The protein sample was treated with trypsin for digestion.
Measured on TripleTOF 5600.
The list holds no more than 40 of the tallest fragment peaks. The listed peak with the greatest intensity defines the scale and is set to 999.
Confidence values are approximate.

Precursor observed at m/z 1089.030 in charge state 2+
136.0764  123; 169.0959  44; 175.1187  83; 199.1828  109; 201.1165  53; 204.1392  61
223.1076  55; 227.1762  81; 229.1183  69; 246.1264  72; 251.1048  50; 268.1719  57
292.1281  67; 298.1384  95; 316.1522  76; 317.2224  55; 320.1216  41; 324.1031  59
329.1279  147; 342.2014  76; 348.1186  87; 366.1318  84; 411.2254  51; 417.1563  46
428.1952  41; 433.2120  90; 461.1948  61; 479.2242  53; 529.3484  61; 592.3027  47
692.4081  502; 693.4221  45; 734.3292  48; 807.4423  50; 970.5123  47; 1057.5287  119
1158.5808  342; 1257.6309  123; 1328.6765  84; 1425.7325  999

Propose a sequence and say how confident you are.
ILDSYC[Carbamidomethyl]PAVTSYDYGALLR (very high)

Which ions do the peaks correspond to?
1425.73: y13; 692.41: y6; 1158.58: y10; 329.13: internal C[Carbamidomethyl]PA; 136.08: immonium Y; 1257.63: y11; 1057.53: y9; 199.18: a2; 298.14: internal LDS-H2O; 348.12: internal DSY-H2O; 1328.68: y12; 366.13: internal DSY; 175.12: y1; 227.18: b2; 316.15: internal LDS; 342.20: b3; 229.12: internal LD; 292.13: internal YGA; 529.35: y5; 324.10: internal YC[Carbamidomethyl]; 223.11: internal SY-CO; 411.23: b4-H2O; 807.44: y7; 251.10: internal SY; 734.33: b6-H2O; 592.30: b5; 970.51: y8; 169.10: internal PA; 428.20: internal C[Carbamidomethyl]PAV

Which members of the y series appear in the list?
y1, y5, y6, y7, y8, y9, y10, y11, y12 and y13.

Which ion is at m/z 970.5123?
The ion at m/z 970.5123 is y8, corresponding to the last 8 residues (YDYGALLR), charge 1+.